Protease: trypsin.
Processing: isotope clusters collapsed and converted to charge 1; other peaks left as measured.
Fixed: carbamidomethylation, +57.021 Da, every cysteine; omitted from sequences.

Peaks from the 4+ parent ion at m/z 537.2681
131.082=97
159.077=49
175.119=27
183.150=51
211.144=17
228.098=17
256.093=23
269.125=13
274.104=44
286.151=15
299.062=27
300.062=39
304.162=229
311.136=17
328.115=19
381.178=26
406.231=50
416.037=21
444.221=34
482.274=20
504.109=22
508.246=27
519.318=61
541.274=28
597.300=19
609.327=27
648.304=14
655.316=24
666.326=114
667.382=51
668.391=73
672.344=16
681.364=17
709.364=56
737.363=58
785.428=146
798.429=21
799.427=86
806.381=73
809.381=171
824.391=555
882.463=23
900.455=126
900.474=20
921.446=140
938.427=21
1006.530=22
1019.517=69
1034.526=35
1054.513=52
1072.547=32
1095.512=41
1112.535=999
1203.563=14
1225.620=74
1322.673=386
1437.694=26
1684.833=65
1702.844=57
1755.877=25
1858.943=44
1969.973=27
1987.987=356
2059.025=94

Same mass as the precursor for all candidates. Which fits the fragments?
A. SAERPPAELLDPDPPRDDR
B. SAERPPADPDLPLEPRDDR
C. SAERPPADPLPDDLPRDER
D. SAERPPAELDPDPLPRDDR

SAERPPADPLPDDLPRDER, choice C.

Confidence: secure
Identified fragments:
131.082 a2
159.077 b2
175.119 y1
183.150 internal PL-CO
211.144 internal PL
286.151 y2-H2O
304.162 y2
328.115 internal PDD
381.178 internal PPAD
444.221 b4
482.274 internal DLPR
508.246 y8++
541.274 b5
655.316 y5-NH3
672.344 y5
709.364 b7
785.428 y6
806.381 b8-H2O
824.391 b8
900.455 y7
921.446 b9
1006.530 a10
1034.526 b10
1095.512 y9-NH3
1112.535 y9
1225.620 y10
1322.673 y11
1437.694 y12
1684.833 y15-H2O
1702.844 y15
1858.943 y16
1969.973 y17-H2O
1987.987 y17
2059.025 y18